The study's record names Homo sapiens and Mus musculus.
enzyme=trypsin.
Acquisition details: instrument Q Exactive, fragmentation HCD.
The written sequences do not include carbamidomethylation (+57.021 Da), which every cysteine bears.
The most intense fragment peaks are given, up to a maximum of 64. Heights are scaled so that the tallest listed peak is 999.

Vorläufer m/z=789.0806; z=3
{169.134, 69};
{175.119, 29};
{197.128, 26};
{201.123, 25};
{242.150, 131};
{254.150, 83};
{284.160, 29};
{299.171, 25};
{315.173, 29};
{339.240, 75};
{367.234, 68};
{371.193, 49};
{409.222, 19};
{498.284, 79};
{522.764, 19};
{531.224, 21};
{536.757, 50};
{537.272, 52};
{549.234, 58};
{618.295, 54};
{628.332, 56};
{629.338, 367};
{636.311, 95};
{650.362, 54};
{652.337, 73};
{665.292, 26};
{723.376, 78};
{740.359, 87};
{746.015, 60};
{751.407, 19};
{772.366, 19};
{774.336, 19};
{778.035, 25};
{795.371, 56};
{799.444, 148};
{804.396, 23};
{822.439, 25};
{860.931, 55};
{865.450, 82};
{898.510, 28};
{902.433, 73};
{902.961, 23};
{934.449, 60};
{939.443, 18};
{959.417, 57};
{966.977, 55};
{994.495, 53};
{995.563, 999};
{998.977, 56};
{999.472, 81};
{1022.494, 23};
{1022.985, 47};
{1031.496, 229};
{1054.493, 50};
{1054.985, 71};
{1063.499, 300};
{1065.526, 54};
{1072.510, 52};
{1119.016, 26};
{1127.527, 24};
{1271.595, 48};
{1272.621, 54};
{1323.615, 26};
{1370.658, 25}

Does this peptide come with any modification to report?
No.

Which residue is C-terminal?
Arginine [R].

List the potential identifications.
VTTSCPQQGLQAVPVGIPAASQR (firm)

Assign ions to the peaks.
169.134  internal VP-CO
175.119  y1
197.128  internal VP
201.123  b2
254.150  internal PVG
284.160  b3-H2O
299.171  internal QGL
315.173  y6²⁺
367.234  internal AVPV
371.193  b4-H2O
498.284  y10²⁺
531.224  b5-H2O
549.234  b5
629.338  y6
652.337  internal PQQGLQ
774.336  b7
799.444  y8
898.510  y9
959.417  b9
995.563  y10
1054.493  b10-H2O
1072.510  b10
1271.595  b12
1370.658  b13
Another precursor seems to contribute: LQEEM(ox)LQREEAENTLQSFR (3+), giving b2 242.150, y3 409.222, y5 650.362, y6 751.407, y7 865.450, y8 994.495, y9 1065.526, y11 1323.615